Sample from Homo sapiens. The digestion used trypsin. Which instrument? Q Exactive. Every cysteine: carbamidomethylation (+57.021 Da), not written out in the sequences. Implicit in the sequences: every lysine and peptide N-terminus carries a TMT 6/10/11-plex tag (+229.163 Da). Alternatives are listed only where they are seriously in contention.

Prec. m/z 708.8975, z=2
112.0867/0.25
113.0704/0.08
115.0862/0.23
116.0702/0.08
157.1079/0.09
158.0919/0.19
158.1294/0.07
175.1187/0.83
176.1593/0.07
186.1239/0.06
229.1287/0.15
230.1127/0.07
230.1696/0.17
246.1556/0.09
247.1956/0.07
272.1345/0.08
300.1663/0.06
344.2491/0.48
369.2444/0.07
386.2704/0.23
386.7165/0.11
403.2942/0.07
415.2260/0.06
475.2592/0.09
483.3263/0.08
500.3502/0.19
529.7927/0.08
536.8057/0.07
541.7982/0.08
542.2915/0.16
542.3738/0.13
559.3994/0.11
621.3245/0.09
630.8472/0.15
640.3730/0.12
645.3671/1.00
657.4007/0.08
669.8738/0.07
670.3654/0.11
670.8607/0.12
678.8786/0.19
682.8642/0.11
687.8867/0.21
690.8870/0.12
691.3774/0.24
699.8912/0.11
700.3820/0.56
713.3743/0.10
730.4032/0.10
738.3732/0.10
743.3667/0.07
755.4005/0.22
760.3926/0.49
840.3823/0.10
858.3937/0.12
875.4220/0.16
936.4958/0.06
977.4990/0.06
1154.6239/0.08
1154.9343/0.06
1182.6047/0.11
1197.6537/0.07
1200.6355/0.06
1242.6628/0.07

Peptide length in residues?
It contains 11 residues.

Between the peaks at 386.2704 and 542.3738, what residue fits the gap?
The two peaks differ by 156.1034; this matches arginine (R), residue mass 156.1011.

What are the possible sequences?
RRDDGLSAAAR (prob. 99%)

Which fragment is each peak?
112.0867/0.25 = immonium R-17
113.0704/0.08 = ?
115.0862/0.23 = ?
116.0702/0.08 = ?
157.1079/0.09 = y1-18
158.0919/0.19 = y1-17
158.1294/0.07 = ?
175.1187/0.83 = y1
176.1593/0.07 = ?
186.1239/0.06 = ?
229.1287/0.15 = y2-17
230.1127/0.07 = int SAA
230.1696/0.17 = whole tag
246.1556/0.09 = y2
247.1956/0.07 = ?
272.1345/0.08 = int RD
300.1663/0.06 = y3-17
344.2491/0.48 = ?
369.2444/0.07 = ?
386.2704/0.23 = b1
386.7165/0.11 = ?
403.2942/0.07 = ?
415.2260/0.06 = b5^2
475.2592/0.09 = y5
483.3263/0.08 = ?
500.3502/0.19 = ?
529.7927/0.08 = ?
536.8057/0.07 = ?
541.7982/0.08 = b8-18^2
542.2915/0.16 = b8-17^2
542.3738/0.13 = b2
559.3994/0.11 = ?
621.3245/0.09 = ?
630.8472/0.15 = ?
640.3730/0.12 = b3-17
645.3671/1.00 = y7
657.4007/0.08 = b3
669.8738/0.07 = ?
670.3654/0.11 = ?
670.8607/0.12 = ?
678.8786/0.19 = ?
682.8642/0.11 = ?
687.8867/0.21 = ?
690.8870/0.12 = ?
691.3774/0.24 = ?
699.8912/0.11 = prec-18^2
700.3820/0.56 = prec-17^2
713.3743/0.10 = ?
730.4032/0.10 = ?
738.3732/0.10 = ?
743.3667/0.07 = y8-17
755.4005/0.22 = b4-17
760.3926/0.49 = y8
840.3823/0.10 = ?
858.3937/0.12 = y9-17
875.4220/0.16 = y9
936.4958/0.06 = ?
977.4990/0.06 = ?
1154.6239/0.08 = b9-17
1154.9343/0.06 = ?
1182.6047/0.11 = ?
1197.6537/0.07 = ?
1200.6355/0.06 = ?
1242.6628/0.07 = b10

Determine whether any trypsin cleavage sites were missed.
No cut occurred after R1 and R2, so the count is 2.

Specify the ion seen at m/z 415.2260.
The peak at m/z 415.2260 is assigned to b5^2, which represents the first 5 residues (RRDDG), charge 2+.

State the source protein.
Small EDRK-rich factor 2 (SERF2, P84101), residues 26 to 36.

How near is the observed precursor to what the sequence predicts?
Error +0.6 ppm vs. calculated m/z 708.8971.